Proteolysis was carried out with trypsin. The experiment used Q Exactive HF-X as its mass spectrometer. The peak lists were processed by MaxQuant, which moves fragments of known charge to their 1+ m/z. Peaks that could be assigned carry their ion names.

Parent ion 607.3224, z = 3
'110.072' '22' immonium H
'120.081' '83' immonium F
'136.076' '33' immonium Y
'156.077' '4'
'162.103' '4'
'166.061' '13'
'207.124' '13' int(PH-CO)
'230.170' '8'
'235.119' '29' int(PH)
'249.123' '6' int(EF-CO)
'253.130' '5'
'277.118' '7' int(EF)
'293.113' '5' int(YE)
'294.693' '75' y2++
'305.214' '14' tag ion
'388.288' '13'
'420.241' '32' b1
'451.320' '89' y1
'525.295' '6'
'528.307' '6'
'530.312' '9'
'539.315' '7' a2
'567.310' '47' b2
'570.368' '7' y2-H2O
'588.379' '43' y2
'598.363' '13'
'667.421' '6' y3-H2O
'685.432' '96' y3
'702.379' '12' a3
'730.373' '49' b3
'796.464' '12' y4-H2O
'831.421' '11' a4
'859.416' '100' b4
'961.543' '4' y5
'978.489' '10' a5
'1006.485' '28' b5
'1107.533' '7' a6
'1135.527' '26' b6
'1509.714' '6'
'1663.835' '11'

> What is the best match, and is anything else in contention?
#1 (+304.21)-DFYEFEPHK(+304.21) (prob. 99%)

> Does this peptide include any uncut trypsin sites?
There are none.

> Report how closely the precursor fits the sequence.
The computed m/z is 607.3219; the error is therefore +0.9 ppm.

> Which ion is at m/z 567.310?
m/z: 567.310 | Ion: b2 | Description: the first 2 residues (DF), charge 1+